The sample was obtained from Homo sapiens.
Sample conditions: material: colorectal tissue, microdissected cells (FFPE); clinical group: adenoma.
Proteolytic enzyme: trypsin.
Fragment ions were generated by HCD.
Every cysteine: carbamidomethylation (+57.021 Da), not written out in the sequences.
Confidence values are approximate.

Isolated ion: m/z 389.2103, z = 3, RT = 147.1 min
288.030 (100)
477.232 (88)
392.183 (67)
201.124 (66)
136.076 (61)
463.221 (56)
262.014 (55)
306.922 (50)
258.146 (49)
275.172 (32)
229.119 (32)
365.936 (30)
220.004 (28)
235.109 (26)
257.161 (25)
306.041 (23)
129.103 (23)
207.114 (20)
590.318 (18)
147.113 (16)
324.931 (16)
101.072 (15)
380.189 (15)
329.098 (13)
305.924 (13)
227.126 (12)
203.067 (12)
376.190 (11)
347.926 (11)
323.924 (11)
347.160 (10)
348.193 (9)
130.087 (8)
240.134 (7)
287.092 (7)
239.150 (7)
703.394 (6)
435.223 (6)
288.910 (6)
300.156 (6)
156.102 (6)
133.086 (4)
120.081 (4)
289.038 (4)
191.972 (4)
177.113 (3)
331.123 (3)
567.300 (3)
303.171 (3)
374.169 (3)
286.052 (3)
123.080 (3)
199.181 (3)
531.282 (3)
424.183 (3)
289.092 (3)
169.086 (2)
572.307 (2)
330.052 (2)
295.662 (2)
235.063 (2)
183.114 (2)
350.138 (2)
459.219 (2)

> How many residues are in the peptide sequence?
10 amino acid residues.

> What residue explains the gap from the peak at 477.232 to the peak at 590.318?
The distance between the peaks is 113.086, which fits the residue mass of leucine or isoleucine (L/I), 113.084.

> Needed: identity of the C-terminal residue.
Lysine (K)

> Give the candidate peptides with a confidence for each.
DIYALISDQK
Estimated confidence: 0.99

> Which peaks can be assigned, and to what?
{"477.232": "y(4)", "392.183": "b(3)", "201.124": "a(2)", "136.076": "imm(Y)", "463.221": "b(4)", "258.146": "y(2)-NH3", "275.172": "y(2)", "229.119": "b(2)", "235.109": "internal YA", "257.161": "y(2)-H2O", "129.103": "y(1)-H2O", "207.114": "internal YA-CO", "590.318": "y(5)", "147.113": "y(1)", "101.072": "imm(Q)", "203.067": "internal SD", "348.193": "internal IYA", "130.087": "y(1)-NH3", "435.223": "a(4)", "331.123": "internal SDQ", "374.169": "b(3)-H2O", "572.307": "y(5)-H2O", "295.662": "y(5)++", "459.219": "y(4)-H2O"}

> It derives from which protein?
Epiplakin (EPPK1, P58107), residues 2039 to 2048.